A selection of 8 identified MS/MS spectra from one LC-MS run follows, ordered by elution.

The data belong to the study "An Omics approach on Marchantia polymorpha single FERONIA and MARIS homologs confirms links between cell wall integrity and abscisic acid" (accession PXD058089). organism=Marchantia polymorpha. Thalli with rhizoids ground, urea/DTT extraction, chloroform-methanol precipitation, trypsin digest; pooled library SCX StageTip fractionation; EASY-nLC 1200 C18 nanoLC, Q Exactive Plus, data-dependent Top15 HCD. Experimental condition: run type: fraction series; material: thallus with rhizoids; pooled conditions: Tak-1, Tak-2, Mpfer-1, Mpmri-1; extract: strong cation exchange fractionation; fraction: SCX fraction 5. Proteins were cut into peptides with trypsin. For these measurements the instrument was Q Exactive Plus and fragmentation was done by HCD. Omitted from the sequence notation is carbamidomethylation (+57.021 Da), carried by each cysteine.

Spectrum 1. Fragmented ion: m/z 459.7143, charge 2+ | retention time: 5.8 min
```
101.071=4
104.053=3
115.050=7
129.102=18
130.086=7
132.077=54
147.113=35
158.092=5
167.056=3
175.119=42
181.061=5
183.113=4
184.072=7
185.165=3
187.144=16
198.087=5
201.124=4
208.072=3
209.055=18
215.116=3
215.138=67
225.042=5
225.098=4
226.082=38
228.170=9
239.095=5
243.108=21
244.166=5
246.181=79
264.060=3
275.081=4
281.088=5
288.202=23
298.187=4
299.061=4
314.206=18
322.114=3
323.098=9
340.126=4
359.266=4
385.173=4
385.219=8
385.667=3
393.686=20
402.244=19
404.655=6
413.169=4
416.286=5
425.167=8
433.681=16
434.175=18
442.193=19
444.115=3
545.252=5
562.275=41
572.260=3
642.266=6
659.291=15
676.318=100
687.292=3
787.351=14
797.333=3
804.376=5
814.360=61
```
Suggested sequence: NQNCNLR
Reliability: 0.99
Not ruled out: none
Modified residues: only the fixed ones
Precursor error: +0.3 ppm
Peaks accounted for: 101.071 = Imm-Q; 158.092 = y1-NH3; 175.119 = y1; 215.116 = a2; 225.098 = b2-H2O; 226.082 = b2-NH3; 243.108 = b2; 288.202 = y2; 340.126 = b3-NH3; 385.219 = y3-NH3; 402.244 = y3; 545.252 = y4-NH3; 562.275 = y4; 659.291 = y5-NH3; 676.318 = y5; 787.351 = y6-NH3; 804.376 = y6

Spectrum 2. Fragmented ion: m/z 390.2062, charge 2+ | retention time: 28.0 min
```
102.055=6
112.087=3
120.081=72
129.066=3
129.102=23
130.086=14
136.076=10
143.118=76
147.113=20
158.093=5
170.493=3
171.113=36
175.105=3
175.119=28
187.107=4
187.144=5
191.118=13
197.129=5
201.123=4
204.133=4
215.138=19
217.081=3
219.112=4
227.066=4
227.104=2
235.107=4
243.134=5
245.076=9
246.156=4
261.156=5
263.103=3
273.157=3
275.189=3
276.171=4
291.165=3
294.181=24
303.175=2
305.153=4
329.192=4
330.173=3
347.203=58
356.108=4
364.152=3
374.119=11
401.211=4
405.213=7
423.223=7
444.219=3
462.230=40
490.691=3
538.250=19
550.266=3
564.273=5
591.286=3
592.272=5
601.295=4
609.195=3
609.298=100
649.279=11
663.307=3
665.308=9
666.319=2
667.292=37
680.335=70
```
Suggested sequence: VAFDTAR
Reliability: 0.99
Not ruled out: none
Modified residues: none
Precursor error: +0.6 ppm
Peaks accounted for: 112.087 = Imm-R-NH3; 120.081 = Imm-F; 143.118 = a2; 158.093 = y1-NH3; 171.113 = b2; 175.119 = y1; 191.118 = internal AF-CO; 217.081 = internal DT; 219.112 = internal AF; 235.107 = internal FD-CO; 246.156 = y2; 263.103 = internal FD; 305.153 = y5++; 329.192 = y3-H2O; 330.173 = y3-NH3; 347.203 = y3; 364.152 = internal FDT; 444.219 = y4-H2O; 462.230 = y4; 591.286 = y5-H2O; 592.272 = y5-NH3; 609.298 = y5; 663.307 = y6-NH3; 680.335 = y6

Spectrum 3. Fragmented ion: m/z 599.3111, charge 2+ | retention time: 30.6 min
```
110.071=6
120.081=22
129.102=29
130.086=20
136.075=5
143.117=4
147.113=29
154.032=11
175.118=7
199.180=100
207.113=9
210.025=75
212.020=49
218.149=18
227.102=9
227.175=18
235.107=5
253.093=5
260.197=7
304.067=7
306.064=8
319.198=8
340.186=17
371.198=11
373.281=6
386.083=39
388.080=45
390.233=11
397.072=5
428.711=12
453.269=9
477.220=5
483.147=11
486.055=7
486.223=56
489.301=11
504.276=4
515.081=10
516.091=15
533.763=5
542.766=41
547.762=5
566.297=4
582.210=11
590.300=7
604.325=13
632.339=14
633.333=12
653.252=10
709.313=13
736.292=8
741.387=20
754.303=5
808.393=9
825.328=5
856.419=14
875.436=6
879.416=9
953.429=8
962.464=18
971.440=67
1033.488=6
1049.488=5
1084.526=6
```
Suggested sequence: LIDDHDVATAK
Reliability: 0.99
Not ruled out: none
Modified residues: none
Precursor error: +3.3 ppm
Peaks accounted for: 110.071 = Imm-H; 129.102 = y1-H2O; 130.086 = y1-NH3; 147.113 = y1; 199.180 = a2; 218.149 = y2; 227.175 = b2; 253.093 = internal DH; 319.198 = y3; 371.198 = y7++; 390.233 = y4; 428.711 = y8++; 477.220 = y9-H2O++; 483.147 = internal DDHD; 486.223 = y9++; 489.301 = y5; 533.763 = y10-H2O++; 542.766 = y10++; 590.300 = prec-H2O++; 604.325 = y6; 709.313 = b6; 741.387 = y7; 856.419 = y8; 879.416 = b8; 953.429 = y9-H2O; 962.464 = b9-H2O; 971.440 = y9; 1033.488 = b10-H2O; 1084.526 = y10

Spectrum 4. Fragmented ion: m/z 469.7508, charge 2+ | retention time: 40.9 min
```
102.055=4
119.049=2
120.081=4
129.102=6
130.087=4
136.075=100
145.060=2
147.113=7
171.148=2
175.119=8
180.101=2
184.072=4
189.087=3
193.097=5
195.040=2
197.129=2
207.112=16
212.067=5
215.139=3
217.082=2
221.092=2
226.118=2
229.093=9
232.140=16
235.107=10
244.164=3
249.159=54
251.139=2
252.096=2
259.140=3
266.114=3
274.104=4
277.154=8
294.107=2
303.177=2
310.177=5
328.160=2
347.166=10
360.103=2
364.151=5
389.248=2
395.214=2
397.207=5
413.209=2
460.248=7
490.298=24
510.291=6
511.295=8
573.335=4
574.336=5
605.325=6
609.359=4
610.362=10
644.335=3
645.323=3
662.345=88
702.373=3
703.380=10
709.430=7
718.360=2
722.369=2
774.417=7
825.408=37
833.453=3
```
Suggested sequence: LYGDTLTR
Reliability: 0.99
Not ruled out: none
Modified residues: none
Precursor error: +0.2 ppm
Peaks accounted for: 136.075 = Imm-Y; 175.119 = y1; 189.087 = internal DT-CO; 193.097 = internal YG-CO; 197.129 = internal TL-H2O; 215.139 = internal TL; 217.082 = internal DT; 221.092 = internal YG; 249.159 = a2; 274.104 = internal GDT; 277.154 = b2; 389.248 = y3; 413.209 = y7++; 490.298 = y4; 605.325 = y5; 644.335 = y6-H2O; 645.323 = b6-H2O; 662.345 = y6; 825.408 = y7

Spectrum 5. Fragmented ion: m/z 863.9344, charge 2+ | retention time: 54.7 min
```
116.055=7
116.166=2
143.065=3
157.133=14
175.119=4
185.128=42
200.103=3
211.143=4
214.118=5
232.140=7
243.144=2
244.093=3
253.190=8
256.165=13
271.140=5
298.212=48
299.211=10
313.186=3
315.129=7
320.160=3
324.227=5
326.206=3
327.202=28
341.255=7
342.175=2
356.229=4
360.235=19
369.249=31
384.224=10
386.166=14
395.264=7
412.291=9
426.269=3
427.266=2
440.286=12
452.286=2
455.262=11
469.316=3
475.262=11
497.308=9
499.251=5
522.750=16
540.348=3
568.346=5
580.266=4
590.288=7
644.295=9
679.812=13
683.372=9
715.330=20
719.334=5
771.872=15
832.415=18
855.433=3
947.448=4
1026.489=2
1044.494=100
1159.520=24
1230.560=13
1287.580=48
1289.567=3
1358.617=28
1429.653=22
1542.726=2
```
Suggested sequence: ALIAAGADPDLEDDKGR
Reliability: 0.99
Not ruled out: none
Modified residues: none
Precursor error: +0.5 ppm
Peaks accounted for: 157.133 = a2; 175.119 = y1; 185.128 = b2; 200.103 = internal AAG; 232.140 = y2; 244.093 = internal GAD; 256.165 = internal IAA; 271.140 = internal AAGA; 298.212 = b3; 313.186 = internal IAAG; 315.129 = internal AGAD; 341.255 = a4; 360.235 = y3; 369.249 = b4; 412.291 = a5; 440.286 = b5; 469.316 = a6; 475.262 = y4; 497.308 = b6; 522.750 = y9++; 540.348 = a7; 568.346 = b7; 580.266 = y10++; 590.288 = y5; 644.295 = y12++; 679.812 = y13++; 683.372 = b8; 715.330 = y14++; 719.334 = y6; 771.872 = y15++; 832.415 = y7; 947.448 = y8; 1026.489 = y9-H2O; 1044.494 = y9; 1159.520 = y10; 1230.560 = y11; 1287.580 = y12; 1358.617 = y13; 1429.653 = y14; 1542.726 = y15

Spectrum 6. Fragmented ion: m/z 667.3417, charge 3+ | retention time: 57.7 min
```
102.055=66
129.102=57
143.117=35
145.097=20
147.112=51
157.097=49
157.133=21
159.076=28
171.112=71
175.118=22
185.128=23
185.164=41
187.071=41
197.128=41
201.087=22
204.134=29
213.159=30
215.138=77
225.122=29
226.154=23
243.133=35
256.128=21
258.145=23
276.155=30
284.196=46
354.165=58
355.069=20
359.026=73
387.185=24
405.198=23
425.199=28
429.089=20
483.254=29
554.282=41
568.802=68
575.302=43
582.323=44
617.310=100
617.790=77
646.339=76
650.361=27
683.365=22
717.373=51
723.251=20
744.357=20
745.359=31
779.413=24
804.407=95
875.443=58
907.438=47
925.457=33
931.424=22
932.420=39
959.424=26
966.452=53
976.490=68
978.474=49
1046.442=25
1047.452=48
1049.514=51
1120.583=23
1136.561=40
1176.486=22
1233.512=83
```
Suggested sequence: ELEAPKQEVTASAAAVEEK
Reliability: 0.99
Not ruled out: none
Modified residues: none
Precursor error: -3.8 ppm
Peaks accounted for: 102.055 = a1; 129.102 = y1-H2O; 147.112 = y1; 215.138 = a2; 225.122 = b2-H2O; 243.133 = b2; 258.145 = y2-H2O; 276.155 = y2; 354.165 = b3-H2O; 387.185 = y3-H2O; 405.198 = y3; 425.199 = b4-H2O; 483.254 = internal PKQE; 554.282 = b10-H2O++; 575.302 = y5; 582.323 = internal PKQEV; 646.339 = y6; 717.373 = y7; 779.413 = y15++; 804.407 = y8; 875.443 = y9; 925.457 = b8; 976.490 = y10

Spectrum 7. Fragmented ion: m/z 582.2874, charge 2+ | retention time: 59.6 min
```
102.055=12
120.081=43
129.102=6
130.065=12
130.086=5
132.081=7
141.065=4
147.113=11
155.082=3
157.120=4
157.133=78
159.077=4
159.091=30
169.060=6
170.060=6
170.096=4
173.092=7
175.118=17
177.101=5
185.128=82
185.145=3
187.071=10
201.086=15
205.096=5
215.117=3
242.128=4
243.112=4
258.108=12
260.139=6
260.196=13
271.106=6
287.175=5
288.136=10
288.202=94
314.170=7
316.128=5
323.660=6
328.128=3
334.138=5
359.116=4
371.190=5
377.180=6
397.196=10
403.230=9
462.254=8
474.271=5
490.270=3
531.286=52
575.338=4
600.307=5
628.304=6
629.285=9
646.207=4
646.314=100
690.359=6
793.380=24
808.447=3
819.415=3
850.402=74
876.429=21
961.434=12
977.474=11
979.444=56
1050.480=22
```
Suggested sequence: WTGEDISDIK
Reliability: 0.90
Not ruled out: none
Modified residues: none
Precursor error: +8.3 ppm
Peaks accounted for: 102.055 = Imm-E; 129.102 = y1-H2O; 130.086 = y1-NH3; 147.113 = y1; 159.091 = Imm-W; 260.139 = a2; 260.196 = y2; 288.136 = b2; 462.254 = y4; 575.338 = y5; 690.359 = y6; 819.415 = y7; 876.429 = y8; 977.474 = y9

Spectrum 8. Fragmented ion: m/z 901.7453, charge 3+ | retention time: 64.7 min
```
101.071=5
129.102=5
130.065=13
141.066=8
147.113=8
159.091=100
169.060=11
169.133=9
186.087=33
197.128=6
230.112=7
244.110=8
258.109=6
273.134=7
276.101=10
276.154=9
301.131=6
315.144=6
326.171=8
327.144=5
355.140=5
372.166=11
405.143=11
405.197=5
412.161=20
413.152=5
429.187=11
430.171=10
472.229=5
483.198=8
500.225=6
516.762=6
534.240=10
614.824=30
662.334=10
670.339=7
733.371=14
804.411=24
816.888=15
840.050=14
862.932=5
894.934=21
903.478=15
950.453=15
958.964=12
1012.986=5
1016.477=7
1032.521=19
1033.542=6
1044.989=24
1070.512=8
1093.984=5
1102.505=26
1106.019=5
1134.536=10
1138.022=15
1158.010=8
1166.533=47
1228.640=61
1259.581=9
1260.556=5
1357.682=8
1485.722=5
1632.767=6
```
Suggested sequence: ANWGADGDQGVM(+15.99)QEPVEVAAKEEEK
Reliability: 0.99
Not ruled out: none
Modified residues: oxidation on M12
Precursor error: +0.4 ppm
Peaks accounted for: 101.071 = Imm-Q; 129.102 = y1-H2O; 147.113 = y1; 159.091 = Imm-W; 169.060 = b2-NH3; 169.133 = internal PV-CO; 186.087 = b2; 197.128 = internal PV; 230.112 = internal QE-CO; 244.110 = internal WG; 258.109 = internal QE; 273.134 = internal NW-CO; 276.101 = internal M(+15.99)Q; 276.154 = y2; 301.131 = internal NW; 315.144 = internal WGA; 326.171 = internal EPV; 355.140 = b3-NH3; 372.166 = b3; 405.143 = internal M(+15.99)QE; 405.197 = y3; 412.161 = b4-NH3; 429.187 = b4; 430.171 = internal WGAD; 472.229 = a5; 483.198 = b5-NH3; 500.225 = b5; 516.762 = y9++; 534.240 = y4; 614.824 = y11++; 662.334 = y5; 670.339 = y12-H2O++; 733.371 = y6; 804.411 = y7; 816.888 = y14++; 840.050 = y23+++; 862.932 = y16-CH4SO++; 894.934 = y16++; 903.478 = y8; 950.453 = y17-NH3++; 958.964 = y17++; 1012.986 = y19-CH4SO++; 1016.477 = y18++; 1032.521 = y9; 1044.989 = y19++; 1093.984 = y20-NH3++; 1102.505 = y20++; 1106.019 = y21-CH4SO++; 1134.536 = y22-CH4SO++; 1138.022 = y21++; 1158.010 = y22-NH3++; 1166.533 = y22++; 1228.640 = y11; 1259.581 = y23++; 1357.682 = y12; 1632.767 = y14